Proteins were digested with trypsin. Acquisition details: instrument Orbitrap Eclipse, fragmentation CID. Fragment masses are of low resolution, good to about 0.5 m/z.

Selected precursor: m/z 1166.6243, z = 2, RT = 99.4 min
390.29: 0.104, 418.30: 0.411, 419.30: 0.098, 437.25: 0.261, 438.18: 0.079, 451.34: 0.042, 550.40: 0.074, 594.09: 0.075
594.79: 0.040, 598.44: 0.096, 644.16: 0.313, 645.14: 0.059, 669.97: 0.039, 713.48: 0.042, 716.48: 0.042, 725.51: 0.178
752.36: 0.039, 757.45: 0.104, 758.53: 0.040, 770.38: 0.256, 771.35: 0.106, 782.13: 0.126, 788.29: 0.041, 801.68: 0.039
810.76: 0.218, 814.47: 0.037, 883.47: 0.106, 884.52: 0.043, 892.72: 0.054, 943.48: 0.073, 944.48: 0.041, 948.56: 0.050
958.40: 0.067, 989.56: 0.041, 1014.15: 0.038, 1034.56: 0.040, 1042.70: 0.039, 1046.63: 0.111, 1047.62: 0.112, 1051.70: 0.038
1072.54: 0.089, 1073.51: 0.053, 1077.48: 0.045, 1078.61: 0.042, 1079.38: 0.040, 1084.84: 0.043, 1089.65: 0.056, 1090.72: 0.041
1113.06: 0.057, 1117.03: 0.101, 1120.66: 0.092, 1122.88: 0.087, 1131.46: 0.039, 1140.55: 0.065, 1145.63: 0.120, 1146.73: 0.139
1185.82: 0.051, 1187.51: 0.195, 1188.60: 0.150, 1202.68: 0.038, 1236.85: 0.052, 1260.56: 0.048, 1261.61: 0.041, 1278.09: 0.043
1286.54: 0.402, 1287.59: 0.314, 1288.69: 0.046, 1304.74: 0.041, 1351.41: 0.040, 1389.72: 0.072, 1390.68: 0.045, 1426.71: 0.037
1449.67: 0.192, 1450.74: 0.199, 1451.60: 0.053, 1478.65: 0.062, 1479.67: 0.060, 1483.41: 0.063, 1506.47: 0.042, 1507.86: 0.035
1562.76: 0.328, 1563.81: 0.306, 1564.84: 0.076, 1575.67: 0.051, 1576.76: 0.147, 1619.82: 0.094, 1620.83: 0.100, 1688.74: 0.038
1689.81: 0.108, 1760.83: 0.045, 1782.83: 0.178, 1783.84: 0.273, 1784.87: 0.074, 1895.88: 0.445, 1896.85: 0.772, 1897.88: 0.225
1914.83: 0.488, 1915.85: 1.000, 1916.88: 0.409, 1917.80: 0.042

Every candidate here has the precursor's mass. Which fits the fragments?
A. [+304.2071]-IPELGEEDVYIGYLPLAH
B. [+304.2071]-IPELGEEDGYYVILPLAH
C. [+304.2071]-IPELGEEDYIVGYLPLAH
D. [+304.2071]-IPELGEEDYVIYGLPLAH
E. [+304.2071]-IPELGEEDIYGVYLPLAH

A
The b and y ion matches total 27 for A, 19 for B, 23 for C, 23 for D and 21 for E.

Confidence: 0.99
Annotation:
y17	1914.83
b14	1895.88
b1	418.30
b9	1286.54
b11	1562.76
b9+i	1287.59
b3	644.16
b11+i	1563.81
y4	437.25
y7	770.38
b10+i	1450.74
b8	1187.51
b10	1449.67
b13	1782.83
b8+i	1188.60
y10	1145.63
y9	1046.63
y7+i	771.35
y8	883.47
b4	757.45
a1	390.29
b12+i	1620.83
b1+i	419.30
b12	1619.82
b7	1072.54
y4+i	438.18
y5	550.40
b6	943.48
y12	1389.72
b3+i	645.14
b7+i	1073.51
y14	1575.67
y11	1260.56
y12+i	1390.68
y8+i	884.52
y11+i	1261.61
b6+i	944.48
y14(2+)	788.29
b4+i	758.53
y7-H2O	752.36
y15	1688.74
b5	814.47